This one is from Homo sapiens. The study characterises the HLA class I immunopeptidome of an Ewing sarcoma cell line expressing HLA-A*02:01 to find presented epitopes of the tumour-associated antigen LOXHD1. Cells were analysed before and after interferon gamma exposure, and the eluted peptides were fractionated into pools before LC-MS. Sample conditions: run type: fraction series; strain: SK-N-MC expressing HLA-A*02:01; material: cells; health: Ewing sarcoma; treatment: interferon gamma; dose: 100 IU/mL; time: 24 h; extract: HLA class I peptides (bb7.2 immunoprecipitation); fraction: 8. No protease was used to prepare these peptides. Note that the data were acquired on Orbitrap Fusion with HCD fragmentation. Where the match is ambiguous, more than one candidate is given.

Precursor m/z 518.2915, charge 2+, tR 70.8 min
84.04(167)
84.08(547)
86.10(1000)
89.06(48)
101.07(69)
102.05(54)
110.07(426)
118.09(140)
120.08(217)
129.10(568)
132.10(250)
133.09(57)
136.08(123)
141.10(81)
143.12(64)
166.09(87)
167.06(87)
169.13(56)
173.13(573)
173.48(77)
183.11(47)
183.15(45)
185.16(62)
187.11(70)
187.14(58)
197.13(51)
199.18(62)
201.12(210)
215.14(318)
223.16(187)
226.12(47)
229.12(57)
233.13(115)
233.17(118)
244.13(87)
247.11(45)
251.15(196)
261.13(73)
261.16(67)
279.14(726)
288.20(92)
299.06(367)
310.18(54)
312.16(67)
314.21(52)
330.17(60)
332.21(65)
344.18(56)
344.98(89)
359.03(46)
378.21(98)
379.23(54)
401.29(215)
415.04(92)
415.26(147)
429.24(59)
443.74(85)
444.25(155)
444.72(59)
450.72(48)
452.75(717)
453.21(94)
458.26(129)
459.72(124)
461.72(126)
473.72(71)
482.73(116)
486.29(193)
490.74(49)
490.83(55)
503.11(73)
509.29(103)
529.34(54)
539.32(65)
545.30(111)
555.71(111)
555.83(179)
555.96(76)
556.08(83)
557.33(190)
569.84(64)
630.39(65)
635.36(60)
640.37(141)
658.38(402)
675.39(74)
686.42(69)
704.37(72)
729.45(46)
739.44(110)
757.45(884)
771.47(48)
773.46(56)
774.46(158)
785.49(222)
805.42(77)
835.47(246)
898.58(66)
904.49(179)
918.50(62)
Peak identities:
y1: 132.10
y2: 279.14
y3: 378.21
y7: 835.47
b2: 201.12
b4: 444.25
b5: 545.30
b6: 658.38
b7: 757.45
b7(2+): 379.23
b8: 904.49
b8(2+): 452.75
y2-64: 215.14
y2-18: 261.13
y3-64: 314.21
y7-64: 771.47
b2-18: 183.11
b6-18: 640.37
b7-18: 739.44
b8-18(2+): 443.74
a2: 173.13
a6: 630.39
a7: 729.45
parent-64(2+): 486.29
parent-18(2+): 509.29
int. KD: 244.13
int. VM(+15.99): 247.11
int. DTL-18: 312.16
int. DTL: 330.17
int. DTLV: 429.24
int. LKDT: 458.26
immonium K-17: 84.08
immonium L/I: 86.10
Best match: SLKDTLVM(+15.99)L (very high)
Error: +0.3 ppm | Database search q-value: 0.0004 | Protein: Cytoplasmic dynein 1 light intermediate chain 1 (DYNC1LI1, Q9Y6G9) | Location: 140-148 | Species: Homo sapiens | Neutral mass: 1034.568 Da | Order not fixed by the main ion series: S1-L2, K3-D4